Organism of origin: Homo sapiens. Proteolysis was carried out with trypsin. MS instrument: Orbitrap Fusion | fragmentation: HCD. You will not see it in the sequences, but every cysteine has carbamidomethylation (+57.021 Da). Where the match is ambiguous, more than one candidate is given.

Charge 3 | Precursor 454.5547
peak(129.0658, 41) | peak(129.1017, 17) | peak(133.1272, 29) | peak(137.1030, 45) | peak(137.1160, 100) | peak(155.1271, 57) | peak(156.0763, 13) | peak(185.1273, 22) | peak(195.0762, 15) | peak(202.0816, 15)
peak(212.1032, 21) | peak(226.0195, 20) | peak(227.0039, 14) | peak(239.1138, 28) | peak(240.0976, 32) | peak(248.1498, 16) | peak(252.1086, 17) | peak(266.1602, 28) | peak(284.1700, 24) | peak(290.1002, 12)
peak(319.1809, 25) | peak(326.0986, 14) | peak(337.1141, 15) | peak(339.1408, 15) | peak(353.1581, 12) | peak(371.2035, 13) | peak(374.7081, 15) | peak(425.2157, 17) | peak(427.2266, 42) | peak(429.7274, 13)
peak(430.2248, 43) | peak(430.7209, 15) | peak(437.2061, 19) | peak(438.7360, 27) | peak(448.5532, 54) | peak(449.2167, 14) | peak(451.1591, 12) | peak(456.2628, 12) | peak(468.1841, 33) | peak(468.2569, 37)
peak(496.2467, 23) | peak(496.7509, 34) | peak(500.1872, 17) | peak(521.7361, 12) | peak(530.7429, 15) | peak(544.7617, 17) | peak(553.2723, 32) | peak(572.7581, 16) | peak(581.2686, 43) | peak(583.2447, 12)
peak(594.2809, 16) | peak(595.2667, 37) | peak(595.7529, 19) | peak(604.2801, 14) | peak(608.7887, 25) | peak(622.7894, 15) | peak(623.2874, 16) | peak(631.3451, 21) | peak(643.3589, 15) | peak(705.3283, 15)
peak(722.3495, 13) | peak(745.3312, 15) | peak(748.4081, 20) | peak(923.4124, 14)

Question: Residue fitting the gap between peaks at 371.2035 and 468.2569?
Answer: The difference is 97.0534, which corresponds to proline (P), residue mass 97.0528.

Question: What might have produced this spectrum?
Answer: QQNDQNR(+10)PSEK(+8)
Confidence in the match: 99%
Other contenders: none

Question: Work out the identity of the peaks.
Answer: 137.12: y1-H2O, 155.13: y1, 448.55: prec-H2O 3+, 430.22: y7-NH3 2+, 595.27: b10-H2O 2+, 468.26: y4, 468.18: b4-H2O, 553.27: y9 2+, 240.10: b2-NH3, 266.16: y2-H2O, 239.11: b2-H2O, 438.74: y7 2+, 608.79: y10-NH3 2+, 284.17: y2, 496.25: y8 2+, 748.41: y6, 595.75: b10-NH3 2+, 544.76: y9-NH3 2+, 530.74: b9-H2O 2+, 374.71: y6 2+, 371.20: y3, 429.73: y7-H2O 2+, 353.16: b3-H2O

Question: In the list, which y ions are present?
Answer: y1, y2, y3, y4, y6, y7, y8 and y9.

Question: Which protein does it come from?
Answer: Nuclear speckle splicing regulatory protein 1 (NSRP1, Q9H0G5), residues 397 to 407.

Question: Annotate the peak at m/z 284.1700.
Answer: m/z 284.1700 = y2; the last 2 residues (EK), charge 1+.